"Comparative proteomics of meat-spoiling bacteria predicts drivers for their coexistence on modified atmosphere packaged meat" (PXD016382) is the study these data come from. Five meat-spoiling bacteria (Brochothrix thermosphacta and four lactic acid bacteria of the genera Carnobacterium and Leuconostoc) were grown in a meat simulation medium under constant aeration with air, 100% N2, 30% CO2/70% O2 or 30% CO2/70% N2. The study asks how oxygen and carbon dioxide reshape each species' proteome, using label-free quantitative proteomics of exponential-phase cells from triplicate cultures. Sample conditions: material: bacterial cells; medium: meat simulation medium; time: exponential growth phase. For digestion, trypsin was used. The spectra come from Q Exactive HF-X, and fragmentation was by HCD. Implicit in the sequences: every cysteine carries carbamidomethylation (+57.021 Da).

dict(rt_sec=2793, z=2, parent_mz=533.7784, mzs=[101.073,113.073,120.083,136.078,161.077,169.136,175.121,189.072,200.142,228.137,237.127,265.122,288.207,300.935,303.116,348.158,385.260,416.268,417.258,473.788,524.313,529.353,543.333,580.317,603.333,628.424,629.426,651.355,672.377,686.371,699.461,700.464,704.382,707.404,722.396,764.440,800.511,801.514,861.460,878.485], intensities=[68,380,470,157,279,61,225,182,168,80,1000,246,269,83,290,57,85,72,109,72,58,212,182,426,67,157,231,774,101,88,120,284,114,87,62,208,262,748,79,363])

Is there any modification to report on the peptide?
None.

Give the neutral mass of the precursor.
It comes to 1065.542 Da, via (m/z − 1.00728) × 2.

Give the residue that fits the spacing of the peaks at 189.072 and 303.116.
The match is asparagine (N): gap 114.044, residue mass 114.043.

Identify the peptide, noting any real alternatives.
GMNLAYELR, 0.99

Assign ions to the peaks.
ion	m/z
Y immonium	136.08
a2	161.08
y1	175.12
b2	189.07
y2	288.21
b3	303.12
y4	580.32
y5	651.36
y6	764.44
y7-NH3	861.46
y7	878.49